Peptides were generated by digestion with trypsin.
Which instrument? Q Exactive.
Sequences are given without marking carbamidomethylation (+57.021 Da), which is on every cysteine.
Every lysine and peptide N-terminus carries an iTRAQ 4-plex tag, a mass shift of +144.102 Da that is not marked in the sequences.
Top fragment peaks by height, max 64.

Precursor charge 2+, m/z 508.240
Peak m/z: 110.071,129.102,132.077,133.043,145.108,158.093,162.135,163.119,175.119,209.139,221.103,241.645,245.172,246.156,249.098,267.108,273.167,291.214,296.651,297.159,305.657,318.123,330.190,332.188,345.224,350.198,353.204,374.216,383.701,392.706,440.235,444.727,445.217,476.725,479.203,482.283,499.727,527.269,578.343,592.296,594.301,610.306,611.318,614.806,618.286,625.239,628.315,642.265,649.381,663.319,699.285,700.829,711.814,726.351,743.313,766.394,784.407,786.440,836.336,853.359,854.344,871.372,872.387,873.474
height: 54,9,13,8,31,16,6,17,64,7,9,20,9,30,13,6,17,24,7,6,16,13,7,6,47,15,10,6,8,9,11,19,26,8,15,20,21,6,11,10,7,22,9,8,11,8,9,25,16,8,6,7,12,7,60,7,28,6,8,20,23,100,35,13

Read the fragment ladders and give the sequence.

At charge 2+, a precursor m/z of 508.240 gives a neutral mass of 1014.465 Da.

Reading from the C-terminal end, the y series starts at water plus a proton (19.018):
y1 175.119: +156.101 = R
y ion 479.203: +304.084 = a gap of unknown composition
y ion 642.265: +163.062 = Y
y ion 743.313: +101.048 = T
Going from the last y ion to the whole peptide (MH+): 272.16 = Q with the terminal +144.10

Series: b; read from: N-terminus; start: a proton (1.007):
b1 273.167: +272.160 = Q with the terminal +144.10
b2 374.216: +101.049 = T
b4 594.301: +220.085 = a gap consistent with G + Y
Going from the last b ion to the whole peptide (MH+ minus water): 403.16 = a gap of unknown composition

The complement of y 479.203 lies 57.02 from b 594.301: G
The complement of y 175.119 lies 247.06 from b 594.301: a gap consistent with C(+57.02) + S

Combined: QTYG<247.06>R. These steps give only the mass of each gap.

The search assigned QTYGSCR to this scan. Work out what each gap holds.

The gap of 247.06 is SC(+57.02), calculated 247.063.
Peptide mass: 1014.467 Da (calculated).

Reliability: firm, 99%
Ions assigned: 175.119 -> y1, 743.313 -> y6, 145.108 -> tag ion, 642.265 -> y5, 499.727 -> precursor-NH3(2+), 273.167 -> b1, 158.093 -> y1-NH3, 479.203 -> y4, 318.123 -> y2-NH3, 245.172 -> a1, 133.043 -> imm. C(cam), 625.239 -> y5-NH3, 663.319 -> b5-H2O, 594.301 -> b4, 374.216 -> b2